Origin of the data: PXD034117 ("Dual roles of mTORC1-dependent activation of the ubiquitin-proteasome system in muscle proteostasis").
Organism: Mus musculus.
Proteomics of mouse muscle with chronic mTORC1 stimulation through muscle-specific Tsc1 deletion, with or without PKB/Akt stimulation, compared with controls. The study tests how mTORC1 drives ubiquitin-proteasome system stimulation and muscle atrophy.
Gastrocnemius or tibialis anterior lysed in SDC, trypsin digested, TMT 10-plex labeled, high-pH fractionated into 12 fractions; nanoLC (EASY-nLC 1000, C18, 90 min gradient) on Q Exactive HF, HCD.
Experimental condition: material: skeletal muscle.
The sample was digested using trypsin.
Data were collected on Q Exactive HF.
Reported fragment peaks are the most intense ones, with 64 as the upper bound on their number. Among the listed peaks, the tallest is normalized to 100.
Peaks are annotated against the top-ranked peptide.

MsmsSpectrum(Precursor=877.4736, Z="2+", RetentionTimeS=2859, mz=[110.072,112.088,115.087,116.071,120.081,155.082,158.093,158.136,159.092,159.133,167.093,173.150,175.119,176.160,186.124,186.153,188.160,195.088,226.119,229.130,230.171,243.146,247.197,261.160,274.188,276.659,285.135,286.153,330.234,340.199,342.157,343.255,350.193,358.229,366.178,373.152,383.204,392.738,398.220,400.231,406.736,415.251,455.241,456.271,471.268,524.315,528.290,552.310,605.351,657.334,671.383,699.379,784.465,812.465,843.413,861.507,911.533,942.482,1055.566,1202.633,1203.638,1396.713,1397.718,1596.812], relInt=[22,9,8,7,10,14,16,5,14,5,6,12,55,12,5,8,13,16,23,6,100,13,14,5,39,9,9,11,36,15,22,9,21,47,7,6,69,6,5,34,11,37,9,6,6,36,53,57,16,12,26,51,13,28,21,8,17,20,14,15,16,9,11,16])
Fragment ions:
  175.119 y1
  400.231 y4
  471.268 y5
  528.290 y6
  657.334 y7
  843.413 y8
  942.482 y9
  1055.566 y10
  1202.633 y11
  1396.713 y13
  358.229 b1
  415.251 b2
  552.310 b3
  699.379 b4
  812.465 b5
  911.533 b6
  158.093 y1-NH3
  229.130 y2-NH3
  286.153 y3-NH3
  383.204 y4-NH3
  330.234 a1
  524.315 a3
  671.383 a4
  784.465 a5
  155.082 internal PG
  167.093 internal GH-CO
  195.088 internal GH
  226.119 internal GAP
  261.160 internal FI
  285.135 internal HF
  342.157 internal GHF
  373.152 internal WEG
  398.220 internal HFI
  455.241 internal GHFI
  110.072 imm(H)
  112.088 imm(R-NH3)
  120.081 imm(F)
  159.092 imm(W)
  230.171 whole tag
  1203.638 y11 M+1
  1397.718 y13 M+1
Interpretation: (+229.16)-QGHFIVWEGAPGAR (confidence 0.99)
Formula: C78[13C]4H121N22[15N]O20; Precursor error: +3.6 ppm; Intensity explained: 79%; Backbone bonds with an ion: 11 of 13; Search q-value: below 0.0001; Protein match: Obscurin (Obscn, A2AAJ9); Organism: Mus musculus